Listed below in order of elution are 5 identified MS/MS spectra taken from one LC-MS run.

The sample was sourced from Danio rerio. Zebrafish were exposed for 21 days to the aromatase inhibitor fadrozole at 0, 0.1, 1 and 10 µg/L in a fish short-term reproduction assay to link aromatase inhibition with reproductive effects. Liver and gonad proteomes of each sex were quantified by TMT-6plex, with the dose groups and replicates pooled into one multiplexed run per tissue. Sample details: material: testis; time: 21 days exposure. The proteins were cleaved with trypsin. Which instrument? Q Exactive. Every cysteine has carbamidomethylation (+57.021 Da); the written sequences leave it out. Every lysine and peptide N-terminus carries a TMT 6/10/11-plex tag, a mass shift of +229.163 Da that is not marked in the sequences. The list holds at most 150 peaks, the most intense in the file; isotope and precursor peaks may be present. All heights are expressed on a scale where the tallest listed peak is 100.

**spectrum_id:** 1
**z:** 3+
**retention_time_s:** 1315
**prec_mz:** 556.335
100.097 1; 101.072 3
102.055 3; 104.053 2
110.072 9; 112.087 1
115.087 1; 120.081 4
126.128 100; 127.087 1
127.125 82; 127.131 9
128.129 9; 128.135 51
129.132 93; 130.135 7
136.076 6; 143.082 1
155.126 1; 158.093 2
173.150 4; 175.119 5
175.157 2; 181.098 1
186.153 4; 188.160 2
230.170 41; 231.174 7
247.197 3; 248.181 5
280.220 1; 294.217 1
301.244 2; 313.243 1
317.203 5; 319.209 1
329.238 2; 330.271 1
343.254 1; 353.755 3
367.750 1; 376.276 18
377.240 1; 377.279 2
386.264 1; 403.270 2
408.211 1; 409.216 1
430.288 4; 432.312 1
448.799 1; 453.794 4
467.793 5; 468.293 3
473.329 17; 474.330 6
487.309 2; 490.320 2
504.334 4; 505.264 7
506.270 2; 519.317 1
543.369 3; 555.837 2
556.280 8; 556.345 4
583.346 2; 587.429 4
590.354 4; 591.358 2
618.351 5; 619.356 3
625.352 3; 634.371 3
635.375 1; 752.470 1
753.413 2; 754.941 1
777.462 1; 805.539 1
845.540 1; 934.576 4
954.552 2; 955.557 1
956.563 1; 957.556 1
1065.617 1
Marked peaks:
mz,ion
376.276,y1
473.329,y2
587.429,b1
294.217,b1++
367.750,b2++
805.539,b3
403.270,b3++
934.576,b4
467.793,b4++
1065.617,b5
101.072,imm Q
102.055,imm E
104.053,imm M
120.081,imm F
230.170,tag ion
126.128,tag reporter
127.125,tag reporter
127.131,tag reporter
128.129,tag reporter
128.135,tag reporter
129.132,tag reporter
130.135,tag reporter
231.174,tag ion iso1
377.279,y1 iso1
468.293,b4++ iso1
474.330,y2 iso1
Potential peptides:
  KFAEMQPK isolated at M+1, very high
Elemental formula: C68[13C]12H131N14[15N]3O18S
Bond coverage: 7 of 7

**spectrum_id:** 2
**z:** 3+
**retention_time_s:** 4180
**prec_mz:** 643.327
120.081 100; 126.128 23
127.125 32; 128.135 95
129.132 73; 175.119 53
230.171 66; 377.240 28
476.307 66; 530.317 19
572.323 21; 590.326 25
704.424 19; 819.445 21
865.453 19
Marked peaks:
mz,ion
175.119,y1
590.326,y5
865.453,y7
377.240,b1
476.307,b2
704.424,b4
819.445,b5
120.081,imm F
230.171,tag ion
126.128,tag reporter
127.125,tag reporter
128.135,tag reporter
129.132,tag reporter
Potential peptides:
  FVIDDQDFQNSLTR isolated at M+1, very high
Elemental formula: C82[13C]4H132N21[15N]O28
Bond coverage: 7 of 13

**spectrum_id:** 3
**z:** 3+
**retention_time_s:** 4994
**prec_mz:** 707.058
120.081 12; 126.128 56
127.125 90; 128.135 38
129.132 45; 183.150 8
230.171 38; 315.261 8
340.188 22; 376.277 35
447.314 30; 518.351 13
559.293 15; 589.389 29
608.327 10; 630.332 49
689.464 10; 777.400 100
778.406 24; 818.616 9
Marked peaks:
mz,ion
376.277,y1
447.314,y2
518.351,y3
589.389,y4
559.293,b3
630.332,b4
777.400,b5
340.188,internal PLE
120.081,imm F
230.171,tag ion
126.128,tag reporter
127.125,tag reporter
128.135,tag reporter
129.132,tag reporter
778.406,b5 iso1
Potential peptides:
  AEEAFPLESLDVAAAK, high
Elemental formula: C90[13C]8H157N19[15N]2O30
Bond coverage: 7 of 15

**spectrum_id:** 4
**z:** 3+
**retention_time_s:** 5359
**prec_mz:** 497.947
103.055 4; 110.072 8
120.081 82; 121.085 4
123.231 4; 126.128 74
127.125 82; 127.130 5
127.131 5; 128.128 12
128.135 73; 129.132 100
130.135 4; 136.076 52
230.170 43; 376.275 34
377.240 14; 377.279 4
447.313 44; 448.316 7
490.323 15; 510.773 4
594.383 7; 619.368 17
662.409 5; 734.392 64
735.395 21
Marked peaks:
mz,ion
376.275,y1
447.313,y2
594.383,y3
377.240,b1
490.323,b2
619.368,b3
734.392,b4
120.081,imm F
136.076,imm Y
230.170,tag ion
126.128,tag reporter
127.125,tag reporter
127.130,tag reporter
127.131,tag reporter
128.128,tag reporter
128.135,tag reporter
129.132,tag reporter
130.135,tag reporter
121.085,imm F iso1
377.279,y1 iso1
448.316,y2 iso1
735.395,b4 iso1
Potential peptides:
  FLEDYFAK isolated at M+1, very high
Elemental formula: C67[13C]8H109N11[15N]2O18
Bond coverage: 7 of 7

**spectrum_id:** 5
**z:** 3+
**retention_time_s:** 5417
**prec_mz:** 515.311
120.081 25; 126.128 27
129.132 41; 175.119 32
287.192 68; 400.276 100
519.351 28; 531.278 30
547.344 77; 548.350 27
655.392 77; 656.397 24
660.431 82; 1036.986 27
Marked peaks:
mz,ion
175.119,y1
655.392,y6
287.192,b1
400.276,b2
547.344,b3
660.431,b4
519.351,a3
120.081,imm F
126.128,tag reporter
129.132,tag reporter
548.350,b3 iso1
656.397,y6 iso1
Potential peptides:
  GLFIIDPNGIVR isolated at M+1, very high
Elemental formula: C69[13C]4H120N17[15N]O18
Bond coverage: 6 of 11